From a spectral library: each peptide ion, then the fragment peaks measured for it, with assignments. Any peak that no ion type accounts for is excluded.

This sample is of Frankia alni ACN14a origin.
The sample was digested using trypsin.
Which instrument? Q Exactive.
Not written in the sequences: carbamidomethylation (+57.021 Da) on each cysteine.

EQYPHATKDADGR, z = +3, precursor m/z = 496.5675
110.071	27	immonium H
136.076	100	immonium Y
175.118	23	y_1
207.124	11	int PH-CO
209.103	27	int HA
232.140	86	y_2
235.119	43	int PH
240.098	48	b_2-H2O
258.107	21	b_2
331.165	7	y_6(2+)
347.166	8	y_3
356.513	18	y_10(3+)
417.207	8	y_8(2+)
418.203	29	y_4
476.731	18	y_9-H2O(2+)
485.739	67	y_9(2+)
490.565	9	precursor-H2O(3+)
490.893	22	precursor-NH3(3+)
525.258	18	y_10-H2O(2+)
533.232	42	y_5
534.266	60	y_10(2+)
615.795	9	y_11(2+)
661.325	8	y_6
671.305	7	y_12-NH3(2+)
762.368	17	y_7
833.407	38	y_8
Probability correct: 99%